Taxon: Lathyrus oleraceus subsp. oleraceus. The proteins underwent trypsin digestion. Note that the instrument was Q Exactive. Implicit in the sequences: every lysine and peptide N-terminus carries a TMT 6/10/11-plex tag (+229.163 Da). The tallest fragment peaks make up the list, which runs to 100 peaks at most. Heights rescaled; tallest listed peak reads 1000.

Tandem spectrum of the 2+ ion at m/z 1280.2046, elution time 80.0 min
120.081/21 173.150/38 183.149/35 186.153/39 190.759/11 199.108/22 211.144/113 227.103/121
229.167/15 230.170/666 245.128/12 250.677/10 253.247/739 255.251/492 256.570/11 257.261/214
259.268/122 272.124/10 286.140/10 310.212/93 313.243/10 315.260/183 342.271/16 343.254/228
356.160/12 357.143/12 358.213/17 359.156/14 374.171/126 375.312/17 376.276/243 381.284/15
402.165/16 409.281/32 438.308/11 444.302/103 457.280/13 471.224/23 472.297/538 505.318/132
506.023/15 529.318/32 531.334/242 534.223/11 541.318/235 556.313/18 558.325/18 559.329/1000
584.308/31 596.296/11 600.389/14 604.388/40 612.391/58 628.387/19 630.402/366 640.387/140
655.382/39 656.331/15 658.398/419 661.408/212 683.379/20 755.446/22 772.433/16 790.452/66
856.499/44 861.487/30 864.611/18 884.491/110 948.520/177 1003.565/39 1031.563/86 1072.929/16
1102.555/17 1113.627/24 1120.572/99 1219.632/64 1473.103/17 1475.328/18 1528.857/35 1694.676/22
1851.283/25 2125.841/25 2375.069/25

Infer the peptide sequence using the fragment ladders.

Precursor neutral mass is 2558.395 Da (m/z 1280.2046, charge state 2+).

y ladder as read from the C-terminus, with water plus a proton (19.018) as the base:
y1 376.276: +357.258 = K(+229.16)
y2 505.318: +129.042 = E
y3 604.388: +99.070 = V
y4 661.408: +57.020 = G
y5 790.452: +129.044 = E
y6 861.487: +71.035 = A
y7 948.520: +87.033 = S
y9 1120.572: +172.052 = a mass that would fit D + G
y10 1219.632: +99.060 = V
Going from the last y ion to the whole peptide (MH+): 1339.77 = an unread stretch

b ions, from the N-terminus, starting at a proton (1.007):
b1 343.254: +342.247 = L/I with the terminal +229.16
b2 472.297: +129.043 = E
b3 559.329: +87.032 = S
b4 658.398: +99.069 = V
b5 755.446: +97.048 = P
b6 884.491: +129.045 = E
b7 1031.563: +147.072 = F

b 1031.563 plus y 1219.632 differs from the neutral mass plus two protons by 309.21 = an unread stretch

Result: LESVPEF(309.21 Da)V(172.052 Da)SAEGVEK, incomplete where a mass is shown. Any L could be I.

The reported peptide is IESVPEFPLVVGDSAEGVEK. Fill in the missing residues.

PLV weighs 309.205, for the gap of 309.21.
GD weighs 172.048, for the gap of 172.052.
Whole peptide: calculated 2558.389 Da, measured 2558.395.

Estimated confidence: very high, 99%
Identified fragments: [(376.28, "y1"), (505.32, "y2"), (604.39, "y3"), (661.41, "y4"), (790.45, "y5"), (861.49, "y6"), (948.52, "y7"), (1120.57, "y9"), (1219.63, "y10"), (343.25, "b1"), (472.30, "b2"), (559.33, "b3"), (658.40, "b4"), (755.45, "b5"), (884.49, "b6"), (1031.56, "b7"), (772.43, "y5-H2O"), (1102.56, "y9-H2O"), (541.32, "b3-H2O"), (640.39, "b4-H2O"), (315.26, "a1"), (444.30, "a2"), (531.33, "a3"), (630.40, "a4"), (856.50, "a6"), (1003.57, "a7"), (183.15, "internal PL-CO"), (199.11, "internal PE-CO"), (211.14, "internal PL"), (227.10, "internal PE"), (245.13, "internal FP"), (272.12, "internal VGD"), (286.14, "internal EGV"), (310.21, "internal PLV"), (356.16, "internal PEF-H2O"), (358.21, "internal FPL"), (359.16, "internal VGDS"), (374.17, "internal PEF"), (409.28, "internal PLVV"), (457.28, "internal FPLV"), (471.22, "internal PEFP"), (584.31, "internal PEFPL"), (683.38, "internal PEFPLV"), (120.08, "imm(F)"), (230.17, "intact tag")]